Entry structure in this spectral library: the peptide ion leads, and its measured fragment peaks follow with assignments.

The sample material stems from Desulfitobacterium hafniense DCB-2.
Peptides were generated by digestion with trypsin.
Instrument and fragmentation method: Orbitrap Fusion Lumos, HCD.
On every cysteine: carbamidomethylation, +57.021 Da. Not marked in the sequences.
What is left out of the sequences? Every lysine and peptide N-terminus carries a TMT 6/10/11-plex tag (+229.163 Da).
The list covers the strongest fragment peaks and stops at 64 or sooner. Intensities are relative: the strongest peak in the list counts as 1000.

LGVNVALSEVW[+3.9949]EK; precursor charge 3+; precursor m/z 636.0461
100.363 [22] 102.056 [42](E immonium) 112.523 [25] 133.087 [97] 136.076 [21] 146.061 [80] 163.088 [23] 174.056 [84] 178.253 [415] 183.114 [52](int(LS-H2O))
185.130 [27](int(AL)) 189.089 [50](int(SE-CO)) 192.424 [23] 201.125 [43](int(LS)) 207.531 [21] 211.446 [24] 217.083 [97](int(SE)) 230.172 [230](intact tag) 240.088 [22] 253.467 [23]
254.152 [70] 290.153 [39](int(VW[+3.9949])) 292.621 [28] 297.331 [25] 307.199 [53] 313.246 [30] 330.379 [29] 330.685 [35] 343.257 [60](b1) 356.734 [142]
376.278 [381](y1) 387.661 [24] 392.253 [121] 400.279 [115](b2) 430.942 [30] 471.354 [46](a3) 487.310 [64](y2-H2O) 499.348 [188](b3) 501.792 [26] 505.322 [448](y2)
527.788 [25] 560.329 [71] 585.396 [45](a4) 613.391 [1000](b4) 675.257 [29] 678.370 [79](y3-NH3) 680.509 [28] 684.465 [117](a5) 695.397 [505](y3) 712.460 [552](b5)
782.495 [29] 783.498 [716](b6) 794.466 [195](y4) 868.583 [28](a7) 896.583 [100](b7) 923.510 [81](y5) 941.908 [25] 965.603 [87](b8-H2O) 983.615 [55](b8) 1010.543 [112](y6)
1094.647 [51](b9-H2O) 1096.493 [33] 1112.656 [85](b9) 1123.631 [51](y7)
Probability: 0.90

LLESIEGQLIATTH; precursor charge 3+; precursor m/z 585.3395
101.072 [53](Q immonium) 102.056 [174](E immonium) 110.072 [142](H immonium) 120.082 [83] 141.067 [37] 156.078 [746](y1) 169.062 [157](int(EG-H2O)) 173.130 [55] 175.120 [34] 178.251 [280]
185.094 [32] 185.130 [41](int(IA)) 186.089 [213](int(GQ)) 187.073 [35](int(EG)) 197.130 [43] 199.182 [59](int(LI-CO)) 227.177 [31](int(LI)) 230.172 [245](intact tag) 239.116 [141](y2-H2O) 243.136 [32](int(LE))
257.127 [351](y2) 297.122 [143](int(EGQ-H2O)) 299.174 [67](int(GQL)) 315.133 [51](int(EGQ)) 315.262 [109](a1) 340.164 [33](y3-H2O) 343.257 [308](b1) 358.175 [191](y3) 365.185 [33] 376.279 [86]
402.250 [48] 411.202 [103](y4-H2O) 429.213 [309](y4) 441.270 [35] 456.342 [251](b2) 471.316 [35] 490.327 [55] 505.268 [32] 524.287 [56](y5-H2O) 542.297 [196](y5)
557.364 [34] 557.391 [80](a3) 603.412 [67] 620.355 [50] 630.370 [53] 634.312 [49] 644.423 [110](a4) 654.408 [406](b4-H2O) 655.380 [69](y6) 672.418 [1000](b4)
716.498 [34] 729.442 [39] 757.507 [147](a5) 767.491 [126](b5-H2O) 785.502 [347](b5) 840.462 [37](y8) 886.552 [38](a6) 914.546 [162](b6) 971.568 [85](b7) 988.596 [39]
989.600 [47] 1071.633 [32](a8) 1072.634 [37](a8 M+1) 1099.626 [129](b8)
Probability: 0.99

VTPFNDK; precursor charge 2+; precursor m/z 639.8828
110.072 [72] 120.082 [31](F immonium) 136.077 [36] 171.114 [18] 173.151 [42] 174.068 [19] 175.120 [20] 175.158 [21] 176.161 [54] 178.252 [82]
186.154 [37] 188.161 [62] 217.135 [45](int(PF-CO)) 230.172 [1000](intact tag) 230.179 [70] 245.130 [24](int(PF)) 301.246 [298](a1) 313.246 [20] 329.241 [397](b1) 330.273 [22]
359.174 [27](int(PFN)) 376.279 [467](y1) 386.264 [98] 386.300 [41] 402.295 [78](a2) 412.280 [24](b2-H2O) 425.241 [29](y5++) 430.290 [316](b2) 474.202 [42](int(PFND)) 491.307 [84](y2)
586.297 [20] 588.325 [23](y3-NH3) 589.895 [19] 605.351 [135](y3) 617.870 [64] 646.419 [27](a4) 674.414 [29](b4) 691.347 [36] 692.347 [38] 694.358 [27]
695.353 [21] 699.431 [32] 752.421 [87](y4) 788.457 [45](b5) 827.393 [25] 832.450 [23](y5-NH3) 849.474 [482](y5) 859.457 [19] 903.486 [146](b6) 906.496 [60]
921.497 [67] 932.512 [21](y6-H2O) 950.523 [248](y6) 1049.470 [19] 1049.593 [70] 1076.603 [25] 1103.608 [44] 1106.617 [35] 1120.512 [46] 1120.632 [202]
1121.511 [50] 1121.631 [222] 1123.640 [117] 1124.638 [164]
Probability: 0.99

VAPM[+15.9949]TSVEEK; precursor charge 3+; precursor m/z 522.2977
102.056 [17](E immonium) 159.114 [55] 171.077 [52] 173.129 [38] 178.249 [59] 178.256 [67] 181.098 [30] 201.124 [35](int(VE-CO)) 229.120 [24](int(VE)) 230.172 [159](intact tag)
241.083 [27] 245.097 [27](int(PM[+15.9949])) 249.170 [112] 276.691 [27] 290.688 [62] 299.675 [16] 301.246 [36](a1) 318.210 [33] 322.688 [149] 328.135 [38]
329.241 [115](b1) 332.208 [38] 341.212 [21] 350.209 [34] 353.711 [29] 361.726 [68] 364.207 [55] 366.719 [69] 372.284 [39](a2) 373.713 [18]
375.724 [42] 376.279 [302](y1) 385.710 [27] 393.726 [43] 398.718 [69] 399.275 [21] 400.279 [1000](b2) 402.255 [28] 407.723 [52] 434.255 [20]
487.311 [55](y2-H2O) 493.765 [15] 497.333 [24](b3) 505.322 [304](y2) 514.359 [27] 532.293 [16] 552.375 [31] 580.370 [64](b4-CH4SO) 598.382 [24] 616.355 [93](y3-H2O)
634.366 [453](y3) 644.369 [147](b4) 682.421 [19] 683.363 [34] 727.406 [20](b5-H2O) 733.435 [183](y4) 745.418 [34](b5) 750.440 [33] 768.450 [20](b6-CH4SO) 802.456 [19](y5-H2O)
814.438 [65](b6-H2O) 820.467 [55](y5) 832.451 [50](b6) 921.515 [39](y6)
Probability: 0.99

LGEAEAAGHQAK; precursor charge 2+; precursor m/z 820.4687
110.072 [122](H immonium) 116.072 [45] 135.668 [44] 145.116 [43] 156.330 [42] 163.510 [49] 173.151 [60] 178.249 [190] 178.255 [555] 182.779 [42]
184.925 [56] 186.155 [54] 188.162 [93] 204.476 [47] 215.191 [63] 230.172 [1000](intact tag) 230.179 [67] 254.723 [56] 266.127 [68](int(HQ)) 280.322 [56]
285.152 [58] 315.262 [229](a1) 337.165 [60](int(HQA)) 343.258 [245](b1) 376.280 [279](y1) 400.280 [145](b2) 447.318 [331](y2) 451.125 [56] 501.329 [176](a3) 529.324 [418](b3)
558.351 [61](y3-NH3) 572.365 [88](a4) 575.377 [333](y3) 600.360 [141](b4) 698.859 [76] 701.412 [187](a5) 712.436 [203](y4) 722.198 [68] 729.405 [573](b5) 769.460 [153](y5)
772.448 [95](a6) 800.443 [301](b6) 840.496 [162](y6) 843.488 [66](a7) 851.371 [61] 871.480 [234](b7) 911.534 [170](y7) 928.503 [423](b8) 1037.565 [181](a9) 1040.583 [76](y8)
1065.564 [261](b9) 1072.591 [70] 1082.590 [112] 1111.616 [160](y9) 1165.627 [93](a10) 1193.621 [217](b10) 1264.658 [71](b11) 1297.676 [191](y11) 1410.766 [94] 1431.308 [66]
1466.805 [72] 1481.806 [203] 1482.803 [209] 1484.811 [253]
Probability: 0.99